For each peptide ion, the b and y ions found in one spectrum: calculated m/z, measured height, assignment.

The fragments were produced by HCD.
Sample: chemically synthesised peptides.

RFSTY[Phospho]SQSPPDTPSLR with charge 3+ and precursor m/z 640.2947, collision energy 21
393.211 1 y7++
411.663 1 b6++
441.738 100 y8++
472.288 2 y4
475.692 2 b7++
485.254 11 y9++
519.208 15 b8++
567.734 3 b9++
573.336 1 y5
688.362 1 y6
724.298 2 b12++
735.286 4 b5
785.415 14 y7
822.318 1 b6
882.468 15 y8
950.377 8 b7
969.500 4 y9
1037.409 28 b8

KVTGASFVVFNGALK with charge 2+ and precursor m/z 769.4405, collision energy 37
147.113 91 y1
228.171 36 b2
260.197 59 y2
329.218 9 b3
331.234 18 y3
388.255 55 y4
457.277 27 b5
502.298 59 y5
544.309 9 b6
604.327 9 b12++
649.367 100 y6
691.377 9 b7
748.435 100 y7
790.446 50 b8
847.504 45 y8
889.514 36 b9
994.572 18 y9
1081.604 27 y10
1209.663 45 y12
1310.710 59 y13

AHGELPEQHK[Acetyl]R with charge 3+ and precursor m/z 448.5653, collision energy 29
175.119 30 y1
209.103 100 b2
241.645 19 y3++
266.125 4 b3
303.156 4 b6++
305.675 4 y4++
345.224 33 y2
395.167 25 b4
418.722 100 y6++
475.264 24 y7++
482.283 56 y3
508.251 55 b5
568.296 37 y9++
610.342 46 y4
734.347 4 b7
739.385 22 y5
836.437 65 y6

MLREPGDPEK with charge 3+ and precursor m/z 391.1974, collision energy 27
147.113 27 y1
187.108 8 y3++
201.120 3 b3++
265.641 4 b4++
276.155 9 y2
321.658 4 y6++
342.679 2 b6++
373.208 100 y3
400.192 5 b7++
401.233 4 b3
464.230 26 y8++
488.235 4 y4
520.772 82 y9++
530.276 13 b4
545.257 8 y5
642.309 8 y6
684.350 3 b6
799.377 11 b7